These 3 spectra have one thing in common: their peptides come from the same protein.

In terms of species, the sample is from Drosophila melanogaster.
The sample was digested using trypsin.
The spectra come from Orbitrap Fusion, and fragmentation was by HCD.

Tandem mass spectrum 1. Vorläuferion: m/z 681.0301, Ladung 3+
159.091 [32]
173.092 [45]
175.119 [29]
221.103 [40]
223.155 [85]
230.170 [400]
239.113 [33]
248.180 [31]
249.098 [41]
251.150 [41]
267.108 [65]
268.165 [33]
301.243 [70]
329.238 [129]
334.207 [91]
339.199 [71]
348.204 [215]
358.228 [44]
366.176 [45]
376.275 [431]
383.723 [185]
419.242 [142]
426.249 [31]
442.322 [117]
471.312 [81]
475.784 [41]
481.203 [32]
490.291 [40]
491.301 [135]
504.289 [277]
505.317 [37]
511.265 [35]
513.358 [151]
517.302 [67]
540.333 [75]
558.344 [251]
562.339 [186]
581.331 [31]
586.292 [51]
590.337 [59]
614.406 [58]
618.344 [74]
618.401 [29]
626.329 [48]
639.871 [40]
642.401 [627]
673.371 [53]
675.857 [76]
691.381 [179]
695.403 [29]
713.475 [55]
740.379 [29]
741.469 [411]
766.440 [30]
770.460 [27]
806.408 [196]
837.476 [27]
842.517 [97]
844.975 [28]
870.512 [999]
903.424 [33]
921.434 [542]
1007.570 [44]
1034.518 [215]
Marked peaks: internal HI-CO (223.155), cleaved tag (230.170), internal EH-CO (239.113), internal EH-H2O (249.098), internal HI (251.150), internal EH (267.108), a1 (301.243), b1 (329.238), internal VEH (366.176), y1 (376.275), b2 (442.322), internal HIDD (481.203), y2 (491.301), b7++ (504.289), b3 (513.358), y3 (562.339), y8++ (586.292), a4 (614.406), b9++ (618.344), b4 (642.401), y4-H2O (673.371), b10++ (675.857), y4 (691.381), a5 (713.475), b11++ (740.379), b5 (741.469), y5 (806.408), a6 (842.517), b6 (870.512), y6-H2O (903.424), y6 (921.434), b7 (1007.570), y7 (1034.518)
Proposed peptide: (+229.16)-VLAEVEHIDDEADK(+229.16)
Certainty: 99%

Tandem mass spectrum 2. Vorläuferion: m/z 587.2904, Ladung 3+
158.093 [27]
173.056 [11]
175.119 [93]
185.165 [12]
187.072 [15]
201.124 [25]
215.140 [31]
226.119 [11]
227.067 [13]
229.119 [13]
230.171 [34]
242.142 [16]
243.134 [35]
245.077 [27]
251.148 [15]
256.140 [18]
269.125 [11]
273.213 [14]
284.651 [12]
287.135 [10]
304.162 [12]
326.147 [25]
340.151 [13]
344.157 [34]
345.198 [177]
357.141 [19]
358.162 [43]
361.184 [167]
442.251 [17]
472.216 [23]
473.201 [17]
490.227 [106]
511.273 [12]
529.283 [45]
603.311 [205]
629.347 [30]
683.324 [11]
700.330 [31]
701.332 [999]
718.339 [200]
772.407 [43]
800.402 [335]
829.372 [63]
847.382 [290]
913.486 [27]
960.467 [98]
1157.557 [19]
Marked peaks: y1-NH3 (158.093), internal GD (173.056), y1 (175.119), internal EG (187.072), internal DL-CO (201.124), internal IE-CO (215.140), internal ED-H2O (227.067), internal DL (229.119), cleaved tag (230.171), internal IE (243.134), internal ED (245.077), y2-NH3 (287.135), y2 (304.162), internal IED-H2O (340.151), y3-NH3 (344.157), b1 (345.198), internal PSGD (357.141), internal IED (358.162), y3 (361.184), b2 (442.251), y4-H2O (472.216), y4-NH3 (473.201), y4 (490.227), b3-H2O (511.273), b3 (529.283), y5 (603.311), b5-H2O (683.324), y6-H2O (700.330), b5 (701.332), y6 (718.339), a6 (772.407), b6 (800.402), y7-H2O (829.372), y7 (847.382), b7 (913.486), y8 (960.467), b9 (1157.557)
Proposed peptide: (+229.16)-DPSGDVIEDLEGER
Certainty: 99%

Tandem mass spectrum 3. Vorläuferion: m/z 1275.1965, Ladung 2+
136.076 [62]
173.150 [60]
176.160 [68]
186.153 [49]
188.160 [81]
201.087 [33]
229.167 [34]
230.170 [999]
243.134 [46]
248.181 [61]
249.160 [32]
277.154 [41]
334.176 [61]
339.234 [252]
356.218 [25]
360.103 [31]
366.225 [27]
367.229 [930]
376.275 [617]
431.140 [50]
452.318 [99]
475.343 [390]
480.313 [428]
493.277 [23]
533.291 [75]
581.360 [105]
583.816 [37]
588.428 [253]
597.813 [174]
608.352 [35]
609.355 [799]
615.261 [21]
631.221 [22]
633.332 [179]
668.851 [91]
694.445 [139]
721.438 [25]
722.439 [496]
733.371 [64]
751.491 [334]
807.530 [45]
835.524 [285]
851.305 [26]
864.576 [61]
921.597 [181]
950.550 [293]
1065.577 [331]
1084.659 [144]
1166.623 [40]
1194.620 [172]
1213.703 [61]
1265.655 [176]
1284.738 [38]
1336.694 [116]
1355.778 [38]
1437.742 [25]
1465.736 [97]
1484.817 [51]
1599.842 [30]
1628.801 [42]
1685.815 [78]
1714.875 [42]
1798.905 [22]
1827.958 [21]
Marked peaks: Imm-Y (136.076), internal EA (201.087), cleaved tag (230.170), internal IE (243.134), internal IY-CO (249.160), internal IY (277.154), internal YGI (334.176), a1 (339.234), internal IEL (356.218), internal DDE (360.103), b1 (367.229), y1 (376.275), internal DDEA (431.140), a2 (452.318), y2 (475.343), b2 (480.313), a3 (581.360), y3 (588.428), b3 (609.355), b9++ (633.332), b10++ (668.851), a4 (694.445), b4 (722.439), b11++ (733.371), y4 (751.491), a5 (807.530), b5 (835.524), y5 (864.576), y6 (921.597), b6 (950.550), b7 (1065.577), y7 (1084.659), a8 (1166.623), b8 (1194.620), y8 (1213.703), b9 (1265.655), y9 (1284.738), b10 (1336.694), y10 (1355.778), a11 (1437.742), b11 (1465.736), y11 (1484.817), y12 (1599.842), b12 (1628.801), b13 (1685.815), y13 (1714.875), b14 (1798.905), y14 (1827.958)
Proposed peptide: (+229.16)-HIELIDDEAAEYGIYIVK(+229.16)
Certainty: 99%

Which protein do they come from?
Hulk, isoform F (hlk, E1JGY6).